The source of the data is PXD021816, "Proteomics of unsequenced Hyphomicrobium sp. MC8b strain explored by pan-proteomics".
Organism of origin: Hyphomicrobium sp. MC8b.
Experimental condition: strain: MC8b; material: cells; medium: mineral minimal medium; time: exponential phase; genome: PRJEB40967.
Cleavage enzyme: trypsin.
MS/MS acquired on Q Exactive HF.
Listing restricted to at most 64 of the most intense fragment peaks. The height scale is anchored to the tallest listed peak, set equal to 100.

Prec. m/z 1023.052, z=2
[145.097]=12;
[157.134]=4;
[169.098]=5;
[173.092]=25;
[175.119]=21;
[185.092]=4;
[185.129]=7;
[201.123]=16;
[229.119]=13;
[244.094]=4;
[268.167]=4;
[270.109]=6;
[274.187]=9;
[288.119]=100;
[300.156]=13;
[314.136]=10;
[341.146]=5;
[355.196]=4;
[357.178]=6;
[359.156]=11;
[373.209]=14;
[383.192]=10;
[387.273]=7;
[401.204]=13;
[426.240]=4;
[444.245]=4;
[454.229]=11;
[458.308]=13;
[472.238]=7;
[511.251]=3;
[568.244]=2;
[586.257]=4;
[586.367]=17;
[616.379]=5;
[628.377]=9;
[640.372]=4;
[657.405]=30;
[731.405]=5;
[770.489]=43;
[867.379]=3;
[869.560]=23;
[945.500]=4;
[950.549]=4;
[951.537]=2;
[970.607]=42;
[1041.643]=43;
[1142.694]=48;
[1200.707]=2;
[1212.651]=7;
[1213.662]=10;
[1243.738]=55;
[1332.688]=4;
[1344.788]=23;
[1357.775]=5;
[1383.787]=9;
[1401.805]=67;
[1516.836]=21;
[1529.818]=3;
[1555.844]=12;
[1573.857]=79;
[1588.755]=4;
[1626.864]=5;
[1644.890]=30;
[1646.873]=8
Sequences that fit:
1) TADLAGDGTTTATVLAQAIVR - 0.99
Calculated monoisotopic mass: 2044.0800 Da
Explained intensity: 87%
Backbone bonds with an ion: 19 of 20
Observed mass: 2044.089 Da
Fragment assignments: 175.119 -> y1; 274.187 -> y2; 387.273 -> y3; 458.308 -> y4; 586.367 -> y5; 657.405 -> y6; 770.489 -> y7; 869.560 -> y8; 970.607 -> y9; 1041.643 -> y10; 1142.694 -> y11; 1243.738 -> y12; 1344.788 -> y13; 1401.805 -> y14; 1516.836 -> y15; 1573.857 -> y16; 1644.890 -> y17; 173.092 -> b2; 288.119 -> b3; 401.204 -> b4; 472.238 -> b5; 640.372 -> y6-NH3; 1383.787 -> y14-H2O; 1555.844 -> y16-H2O; 270.109 -> b3-H2O; 383.192 -> b4-H2O; 454.229 -> b5-H2O; 511.251 -> b6-H2O; 145.097 -> a2; 373.209 -> a4; 444.245 -> a5; 157.134 -> int(LA-CO); 185.129 -> int(LA); 201.123 -> int(TV); 229.119 -> int(DL); 244.094 -> int(AGD); 300.156 -> int(ADL); 357.178 -> int(DLAG)